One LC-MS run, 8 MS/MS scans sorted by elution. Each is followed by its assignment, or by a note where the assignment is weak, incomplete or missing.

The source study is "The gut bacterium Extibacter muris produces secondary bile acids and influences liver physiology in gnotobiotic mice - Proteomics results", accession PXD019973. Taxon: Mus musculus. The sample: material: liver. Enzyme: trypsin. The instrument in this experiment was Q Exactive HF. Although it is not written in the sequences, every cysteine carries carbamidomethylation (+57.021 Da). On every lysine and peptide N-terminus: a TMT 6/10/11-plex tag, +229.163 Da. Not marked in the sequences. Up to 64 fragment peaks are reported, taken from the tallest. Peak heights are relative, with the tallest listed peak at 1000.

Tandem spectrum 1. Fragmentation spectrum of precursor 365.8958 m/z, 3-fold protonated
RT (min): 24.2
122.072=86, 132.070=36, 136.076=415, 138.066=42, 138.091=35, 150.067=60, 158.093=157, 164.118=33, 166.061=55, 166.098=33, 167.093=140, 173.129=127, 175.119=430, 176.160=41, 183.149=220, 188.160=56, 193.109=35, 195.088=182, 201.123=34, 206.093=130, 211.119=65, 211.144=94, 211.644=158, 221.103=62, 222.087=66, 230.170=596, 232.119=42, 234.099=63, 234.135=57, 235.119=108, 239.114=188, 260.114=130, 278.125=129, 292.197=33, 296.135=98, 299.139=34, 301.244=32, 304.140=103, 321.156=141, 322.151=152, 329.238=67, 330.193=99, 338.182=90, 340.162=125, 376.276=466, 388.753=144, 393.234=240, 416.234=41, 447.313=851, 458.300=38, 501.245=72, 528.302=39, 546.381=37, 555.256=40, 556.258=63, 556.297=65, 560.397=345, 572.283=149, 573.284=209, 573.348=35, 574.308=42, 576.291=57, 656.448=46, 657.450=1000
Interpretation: no reliable match

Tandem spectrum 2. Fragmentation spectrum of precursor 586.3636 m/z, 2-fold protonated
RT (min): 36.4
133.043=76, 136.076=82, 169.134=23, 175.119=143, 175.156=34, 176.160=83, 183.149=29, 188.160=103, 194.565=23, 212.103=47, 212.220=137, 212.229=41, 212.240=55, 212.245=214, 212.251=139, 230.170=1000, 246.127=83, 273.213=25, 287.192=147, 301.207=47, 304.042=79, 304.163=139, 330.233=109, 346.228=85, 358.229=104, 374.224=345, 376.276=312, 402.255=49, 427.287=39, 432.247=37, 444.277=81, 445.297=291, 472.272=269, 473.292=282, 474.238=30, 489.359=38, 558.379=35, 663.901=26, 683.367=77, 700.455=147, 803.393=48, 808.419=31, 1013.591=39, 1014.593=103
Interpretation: GANPNLK
Reliability: 55%
Explained peaks:
376.276 → y1
489.359 → y2
700.455 → y4
287.192 → b1
358.229 → b2
472.272 → b3
683.367 → b5
330.233 → a2
444.277 → a3
230.170 → intact tag

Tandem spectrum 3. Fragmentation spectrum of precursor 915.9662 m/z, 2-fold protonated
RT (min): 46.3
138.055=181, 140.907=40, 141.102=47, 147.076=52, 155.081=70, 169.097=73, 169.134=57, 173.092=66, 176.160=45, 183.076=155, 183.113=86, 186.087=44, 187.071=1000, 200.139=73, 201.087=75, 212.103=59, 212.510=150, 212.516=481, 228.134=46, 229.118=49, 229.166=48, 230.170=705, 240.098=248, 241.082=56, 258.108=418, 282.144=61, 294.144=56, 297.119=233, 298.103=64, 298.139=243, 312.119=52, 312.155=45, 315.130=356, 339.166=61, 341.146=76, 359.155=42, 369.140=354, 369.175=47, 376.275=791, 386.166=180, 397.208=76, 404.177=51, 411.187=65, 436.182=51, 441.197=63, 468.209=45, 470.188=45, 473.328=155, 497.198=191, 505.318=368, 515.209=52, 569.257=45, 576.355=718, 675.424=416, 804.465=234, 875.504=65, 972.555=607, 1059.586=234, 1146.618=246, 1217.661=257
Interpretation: SHGSEGDGAEIGEK
Reliability: 75%
Explained peaks:
376.275 → y1
505.318 → y2
675.424 → y4
804.465 → y5
875.504 → y6
441.197 → b7-H2O++
230.170 → intact tag

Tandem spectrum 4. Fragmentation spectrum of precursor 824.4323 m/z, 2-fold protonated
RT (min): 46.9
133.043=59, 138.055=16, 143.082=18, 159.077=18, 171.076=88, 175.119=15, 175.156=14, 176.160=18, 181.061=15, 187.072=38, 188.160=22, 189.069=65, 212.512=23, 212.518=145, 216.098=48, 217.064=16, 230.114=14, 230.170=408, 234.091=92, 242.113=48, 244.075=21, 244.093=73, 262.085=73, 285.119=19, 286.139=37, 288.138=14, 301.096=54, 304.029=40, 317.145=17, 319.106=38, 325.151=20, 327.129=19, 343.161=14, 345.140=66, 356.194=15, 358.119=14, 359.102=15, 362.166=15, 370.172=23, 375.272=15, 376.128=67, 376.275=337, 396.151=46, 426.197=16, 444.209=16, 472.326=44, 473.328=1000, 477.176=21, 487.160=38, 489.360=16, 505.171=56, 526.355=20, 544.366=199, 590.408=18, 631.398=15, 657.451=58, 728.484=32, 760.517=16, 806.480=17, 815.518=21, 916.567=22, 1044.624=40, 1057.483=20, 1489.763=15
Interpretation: no reliable match

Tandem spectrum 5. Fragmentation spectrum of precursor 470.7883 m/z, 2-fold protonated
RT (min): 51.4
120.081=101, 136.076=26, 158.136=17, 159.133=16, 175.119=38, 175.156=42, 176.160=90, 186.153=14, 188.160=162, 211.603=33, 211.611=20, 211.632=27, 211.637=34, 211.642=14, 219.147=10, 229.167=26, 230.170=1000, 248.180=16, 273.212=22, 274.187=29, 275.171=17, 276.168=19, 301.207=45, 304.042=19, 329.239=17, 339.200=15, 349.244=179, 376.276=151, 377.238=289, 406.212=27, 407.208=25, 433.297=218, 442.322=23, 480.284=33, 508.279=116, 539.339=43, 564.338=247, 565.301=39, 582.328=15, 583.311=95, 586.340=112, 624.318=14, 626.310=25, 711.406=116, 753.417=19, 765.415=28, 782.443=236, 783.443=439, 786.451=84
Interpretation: unknown

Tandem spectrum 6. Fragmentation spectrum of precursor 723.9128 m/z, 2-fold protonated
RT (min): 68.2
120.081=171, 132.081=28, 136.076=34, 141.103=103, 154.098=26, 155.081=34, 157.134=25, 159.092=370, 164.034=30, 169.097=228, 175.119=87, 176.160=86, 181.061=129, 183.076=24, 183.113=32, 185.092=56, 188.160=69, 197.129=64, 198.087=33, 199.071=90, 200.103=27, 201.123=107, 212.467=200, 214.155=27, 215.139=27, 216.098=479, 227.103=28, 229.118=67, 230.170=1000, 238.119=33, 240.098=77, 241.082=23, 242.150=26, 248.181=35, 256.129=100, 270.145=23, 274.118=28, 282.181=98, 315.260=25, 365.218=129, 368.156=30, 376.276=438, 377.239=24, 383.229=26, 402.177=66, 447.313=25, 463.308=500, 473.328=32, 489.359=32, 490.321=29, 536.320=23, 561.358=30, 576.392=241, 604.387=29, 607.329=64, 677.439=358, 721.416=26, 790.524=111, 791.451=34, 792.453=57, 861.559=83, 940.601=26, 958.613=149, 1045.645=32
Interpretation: no reliable match

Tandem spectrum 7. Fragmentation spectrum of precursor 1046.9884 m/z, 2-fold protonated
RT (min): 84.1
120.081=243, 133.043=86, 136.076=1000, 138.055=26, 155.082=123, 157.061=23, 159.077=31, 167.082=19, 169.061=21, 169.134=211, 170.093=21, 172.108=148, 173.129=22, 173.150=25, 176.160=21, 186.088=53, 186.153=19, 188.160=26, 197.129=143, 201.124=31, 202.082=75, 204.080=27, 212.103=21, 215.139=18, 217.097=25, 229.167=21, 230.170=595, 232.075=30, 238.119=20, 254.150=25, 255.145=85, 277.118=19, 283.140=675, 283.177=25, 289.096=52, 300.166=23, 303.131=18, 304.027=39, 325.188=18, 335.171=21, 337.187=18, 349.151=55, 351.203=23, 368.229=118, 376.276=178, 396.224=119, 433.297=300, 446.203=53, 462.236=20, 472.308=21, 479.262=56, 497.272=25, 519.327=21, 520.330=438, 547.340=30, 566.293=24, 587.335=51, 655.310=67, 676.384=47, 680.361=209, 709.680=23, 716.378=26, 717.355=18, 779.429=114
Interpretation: not identified

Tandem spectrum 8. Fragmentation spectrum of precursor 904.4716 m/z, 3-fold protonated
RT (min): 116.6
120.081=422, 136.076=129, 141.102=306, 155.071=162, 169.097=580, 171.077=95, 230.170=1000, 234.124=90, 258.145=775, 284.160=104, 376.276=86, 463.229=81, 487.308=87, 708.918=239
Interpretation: unidentified